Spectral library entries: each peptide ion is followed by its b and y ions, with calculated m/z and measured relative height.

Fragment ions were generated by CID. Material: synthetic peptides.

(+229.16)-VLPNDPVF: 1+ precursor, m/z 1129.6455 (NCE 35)
329.239 6 b1
362.207 1 y3
442.323 24 b2
653.418 3 b4
688.330 6 y6
768.445 100 b5
801.414 7 y7
964.567 5 b7

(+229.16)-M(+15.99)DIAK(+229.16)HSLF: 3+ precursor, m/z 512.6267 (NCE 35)
166.086 4 y1
279.170 6 y2
366.202 6 y3
430.763 100 y5²⁺
466.282 6 y6²⁺
503.261 36 y4
517.309 32 b5²⁺
522.824 98 y7²⁺
585.839 43 b6²⁺
605.317 6 b3
629.355 28 b7²⁺
676.354 6 b4
685.897 6 b8²⁺

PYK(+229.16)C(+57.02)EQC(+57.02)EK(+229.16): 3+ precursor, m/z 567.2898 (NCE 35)
261.123 9 b2
309.694 21 b3²⁺
333.178 6 y3²⁺
376.276 59 y1
389.710 27 b4²⁺
397.207 5 y4²⁺
454.231 50 b5²⁺
461.729 4 y5²⁺
505.318 62 y2
518.260 72 b6²⁺
541.744 23 y6²⁺
598.276 19 b7²⁺
618.381 37 b3
662.797 18 b8²⁺
665.349 100 y3
720.373 90 y7²⁺
778.412 8 b4
793.408 49 y4
801.905 11 y8²⁺
907.455 17 b5
922.450 8 y5
1035.513 4 b6
1082.481 3 y6

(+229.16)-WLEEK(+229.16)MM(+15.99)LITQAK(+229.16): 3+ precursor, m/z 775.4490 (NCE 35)
376.276 33 y1
447.313 33 y2
572.842 33 b5²⁺
575.371 33 y3
638.362 50 b6²⁺
658.376 33 b3
676.419 100 y4
711.880 50 b7²⁺
789.503 33 y5
824.964 67 b9²⁺
833.985 17 y10²⁺
875.488 17 b10²⁺
898.507 17 y11²⁺
902.587 17 y6
939.517 17 b11²⁺
955.049 33 y12²⁺

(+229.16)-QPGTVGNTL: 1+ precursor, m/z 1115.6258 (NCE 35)
358.229 11 b1
503.282 1 y5
512.303 2 b3
613.351 11 b4
712.419 21 b5
758.404 100 y8
769.441 4 b6
883.484 13 b7
984.531 15 b8

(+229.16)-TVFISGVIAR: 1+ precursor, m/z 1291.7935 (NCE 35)
430.286 12 b2
515.330 5 y5
577.355 35 b3
602.362 3 y6
690.439 38 b4
715.446 4 y7
777.471 23 b5
834.492 45 b6
862.515 6 y8
933.561 100 b7
961.583 6 y9
1046.645 86 b8
1117.682 85 b9

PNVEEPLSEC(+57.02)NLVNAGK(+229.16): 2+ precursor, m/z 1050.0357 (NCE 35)
311.171 3 b3
376.276 11 y1
433.297 13 y2
440.214 6 b4
504.334 10 y3
552.805 5 y8²⁺
569.257 23 b5
617.327 3 y9²⁺
618.377 42 y4
660.843 3 y10²⁺
717.446 21 y5
765.911 19 y12²⁺
779.393 10 b7
830.530 19 y6
866.425 8 b8
894.954 5 y14²⁺
944.573 15 y7
995.468 18 b9
1001.509 18 y16²⁺
1104.603 29 y8
1155.499 6 b10
1233.646 19 y9
1269.542 3 b11
1320.678 32 y10
1382.626 11 b12
1433.762 5 y11
1481.694 15 b13
1530.815 100 y12
1595.737 5 b14
1659.857 16 y13
1666.774 6 b15
1723.796 10 b16
1788.900 5 y14

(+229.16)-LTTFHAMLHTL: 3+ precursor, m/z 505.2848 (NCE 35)
233.150 20 y2
343.254 2 b1
370.208 5 y3
411.718 23 y7²⁺
415.242 100 b5²⁺
444.302 2 b2
450.761 64 b6²⁺
483.293 14 y4
485.252 14 y8²⁺
516.281 25 b7²⁺
545.350 11 b3
572.823 41 b8²⁺
586.300 2 y10²⁺
614.333 16 y5
641.352 57 b9²⁺
685.370 34 y6
691.876 9 b10²⁺
692.418 66 b4
822.429 2 y7
1144.639 7 b8

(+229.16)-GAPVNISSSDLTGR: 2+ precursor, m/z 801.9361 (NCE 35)
287.192 18 b1
333.188 3 y3
358.229 45 b2
368.185 1 y7²⁺
411.701 4 y8²⁺
446.272 82 y4
455.282 5 b3
525.265 1 y10²⁺
554.350 17 b4
561.299 8 y5
574.799 1 y11²⁺
623.325 2 y12²⁺
648.331 8 y6
658.844 3 y13²⁺
668.393 38 b5
735.363 11 y7
781.477 45 b6
822.395 28 y8
868.509 13 b7
935.479 13 y9
955.541 7 b8
1042.573 7 b9
1049.522 22 y10
1148.591 5 y11
1157.600 89 b10
1245.643 100 y12
1270.684 9 b11
1316.680 8 y13
1371.732 4 b12
1428.753 10 b13

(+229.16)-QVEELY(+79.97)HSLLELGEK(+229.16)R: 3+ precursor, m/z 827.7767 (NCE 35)
266.692 34 y2²⁺
331.213 6 y3²⁺
358.229 63 b1
359.724 23 y4²⁺
416.266 61 y5²⁺
457.297 41 b2
480.787 20 y6²⁺
532.377 48 y2
537.329 29 y7²⁺
586.340 78 b3
593.871 31 y8²⁺
604.781 15 b7²⁺
637.388 50 y9²⁺
648.297 48 b8²⁺
661.419 10 y3
704.839 17 b9²⁺
705.917 41 y10²⁺
715.382 100 b4
718.441 44 y4
761.381 49 b10²⁺
828.466 3 b5
831.525 11 y5
882.445 27 b12²⁺
883.974 44 y12²⁺
910.955 7 b13²⁺
948.495 14 y13²⁺
960.568 42 y6
975.477 25 b14²⁺
1013.016 72 y14²⁺
1062.551 80 y15²⁺
1071.496 43 b6
1073.652 40 y7
1154.106 73 b15²⁺
1186.736 15 y8
1208.555 17 b7
1273.768 20 y9
1295.587 4 b8
1408.671 6 b9
1410.827 7 y10
1521.755 7 b10
1650.798 12 b11
1763.882 3 b12
1820.903 1 b13
1949.946 7 b14

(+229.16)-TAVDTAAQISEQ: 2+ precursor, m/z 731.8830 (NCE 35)
276.119 4 y2
331.218 4 b1
363.151 36 y3
402.255 4 b2
476.235 39 y4
501.323 14 b3
604.294 39 y5
616.350 21 b4
675.331 100 y6
717.398 32 b5
746.368 7 y7
788.435 43 b6
847.416 7 y8
859.472 50 b7
962.443 11 y9
987.531 79 b8
1061.511 7 y10
1100.615 93 b9
1132.548 4 y11
1187.647 25 b10
1316.690 36 b11